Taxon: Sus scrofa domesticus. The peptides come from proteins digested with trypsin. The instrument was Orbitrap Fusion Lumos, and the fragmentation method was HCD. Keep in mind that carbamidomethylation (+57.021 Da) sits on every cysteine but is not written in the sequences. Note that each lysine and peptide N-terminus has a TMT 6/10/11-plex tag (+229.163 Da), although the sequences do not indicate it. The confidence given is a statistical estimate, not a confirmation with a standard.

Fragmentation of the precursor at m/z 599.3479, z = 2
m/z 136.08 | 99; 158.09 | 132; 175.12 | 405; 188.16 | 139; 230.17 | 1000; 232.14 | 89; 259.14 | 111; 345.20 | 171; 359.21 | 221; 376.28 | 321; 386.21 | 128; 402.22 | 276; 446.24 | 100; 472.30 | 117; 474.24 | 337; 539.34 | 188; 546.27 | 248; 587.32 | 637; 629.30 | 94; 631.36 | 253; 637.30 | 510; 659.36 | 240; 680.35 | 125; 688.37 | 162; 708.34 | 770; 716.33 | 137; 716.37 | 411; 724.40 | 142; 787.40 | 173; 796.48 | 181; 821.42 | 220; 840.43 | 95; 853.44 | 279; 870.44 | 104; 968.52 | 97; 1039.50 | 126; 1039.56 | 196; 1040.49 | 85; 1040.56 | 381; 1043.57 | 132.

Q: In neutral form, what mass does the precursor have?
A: Subtract 1.00728 from the m/z and multiply the result by 2: 1196.681 Da.

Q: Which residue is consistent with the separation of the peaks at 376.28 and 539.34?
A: Taking the difference yields 163.06, in agreement with tyrosine (Y), residue mass 163.06.

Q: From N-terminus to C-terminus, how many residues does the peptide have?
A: Peptide length = 7 residues.

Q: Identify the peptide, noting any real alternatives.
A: GDSGLYK (prob. 0.98)

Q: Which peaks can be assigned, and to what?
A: 376.28 -> y1; 539.34 -> y2; 796.48 -> y5; 402.22 -> b2; 546.27 -> b4; 659.36 -> b5; 631.36 -> a5; 136.08 -> immonium Y; 230.17 -> tag ion